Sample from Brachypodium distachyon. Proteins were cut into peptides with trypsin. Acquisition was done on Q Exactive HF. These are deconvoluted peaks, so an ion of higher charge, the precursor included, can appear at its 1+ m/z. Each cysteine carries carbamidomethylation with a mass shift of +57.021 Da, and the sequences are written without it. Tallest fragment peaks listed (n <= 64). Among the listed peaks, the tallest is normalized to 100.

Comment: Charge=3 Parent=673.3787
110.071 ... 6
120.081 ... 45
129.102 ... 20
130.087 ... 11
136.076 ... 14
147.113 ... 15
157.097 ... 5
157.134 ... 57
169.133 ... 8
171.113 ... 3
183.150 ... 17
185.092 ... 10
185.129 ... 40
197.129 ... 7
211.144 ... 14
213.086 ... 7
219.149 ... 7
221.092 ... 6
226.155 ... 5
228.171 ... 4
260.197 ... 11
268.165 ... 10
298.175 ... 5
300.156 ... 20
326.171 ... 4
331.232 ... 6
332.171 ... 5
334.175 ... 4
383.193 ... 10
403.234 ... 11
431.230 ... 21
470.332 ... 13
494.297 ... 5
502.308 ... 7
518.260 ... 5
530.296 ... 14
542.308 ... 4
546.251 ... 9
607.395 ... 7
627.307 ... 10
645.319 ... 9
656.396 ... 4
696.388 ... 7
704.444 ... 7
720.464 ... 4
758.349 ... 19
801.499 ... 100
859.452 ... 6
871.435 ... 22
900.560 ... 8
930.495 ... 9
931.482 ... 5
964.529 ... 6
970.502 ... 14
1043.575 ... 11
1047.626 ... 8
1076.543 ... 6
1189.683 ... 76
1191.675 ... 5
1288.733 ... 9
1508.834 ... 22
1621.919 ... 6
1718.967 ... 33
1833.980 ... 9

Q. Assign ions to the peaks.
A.
129.10,y1-H2O
130.09,y1-NH3
136.08,immonium Y
147.11,y1
157.13,a2
185.13,b2
260.20,y2
268.17,internal PLG
300.16,b3
326.17,internal DPL
331.23,y3
334.18,internal LGY
383.19,internal DPLG
431.23,internal PLGY
494.30,y4
530.30,internal PLGYV
696.39,internal PKEDIL
720.46,y6
964.53,y8
1189.68,y10
1508.83,y13
1621.92,y14
1718.97,y15
1833.98,y16

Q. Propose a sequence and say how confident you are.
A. LADPLGYVPKEDILYAIK
Probability: 99%

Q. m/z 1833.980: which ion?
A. m/z 1833.980 is due to y16, that is, the last 16 residues (DPLGYVPKEDILYAIK), charge 1+.

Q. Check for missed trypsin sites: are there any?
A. Yes, 1: after K10.